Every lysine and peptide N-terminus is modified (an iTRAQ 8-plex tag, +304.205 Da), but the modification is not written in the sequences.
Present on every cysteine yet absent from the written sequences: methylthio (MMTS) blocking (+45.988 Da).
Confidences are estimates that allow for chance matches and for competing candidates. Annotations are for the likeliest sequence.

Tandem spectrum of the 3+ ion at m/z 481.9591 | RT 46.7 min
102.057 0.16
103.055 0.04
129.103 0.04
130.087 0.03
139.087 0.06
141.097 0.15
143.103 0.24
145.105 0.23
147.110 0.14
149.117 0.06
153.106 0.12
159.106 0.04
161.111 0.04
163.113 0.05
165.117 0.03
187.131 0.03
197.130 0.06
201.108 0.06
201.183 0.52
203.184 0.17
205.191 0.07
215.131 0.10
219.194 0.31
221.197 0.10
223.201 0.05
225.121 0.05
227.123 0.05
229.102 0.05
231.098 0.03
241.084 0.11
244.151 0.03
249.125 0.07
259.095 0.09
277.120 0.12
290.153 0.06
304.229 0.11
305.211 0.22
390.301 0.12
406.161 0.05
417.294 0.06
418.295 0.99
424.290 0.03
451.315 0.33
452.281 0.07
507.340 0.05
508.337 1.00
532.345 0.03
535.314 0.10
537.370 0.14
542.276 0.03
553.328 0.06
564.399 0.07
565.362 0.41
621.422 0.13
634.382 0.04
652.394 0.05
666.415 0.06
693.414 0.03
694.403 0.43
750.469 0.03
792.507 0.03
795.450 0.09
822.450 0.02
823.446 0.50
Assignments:
y1 451.32
y2 508.34
y3 621.42
y4 750.47
b1 418.30
b2 565.36
b3 694.40
b4 823.45
a1 390.30
a2 537.37
a3 666.42
a4 795.45
int(FEE) 406.16
cleaved tag 305.21
Peptide matches: {"LFEELGK": 0.99}
Mods: only the fixed ones
Molecular formula: C53[13C]14H110N14[15N]2O18
Calculated mass: 1442.8594 Da
Error: -2.7 ppm
Matched intensity: 51%
Order taken from the database: none

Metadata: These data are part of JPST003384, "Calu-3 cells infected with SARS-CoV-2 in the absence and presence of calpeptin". Source organism: Homo sapiens. Experimental condition: strain: Calu-3; material: cells. Digestion of the proteins employed trypsin. Note that the instrument was TripleTOF 5600.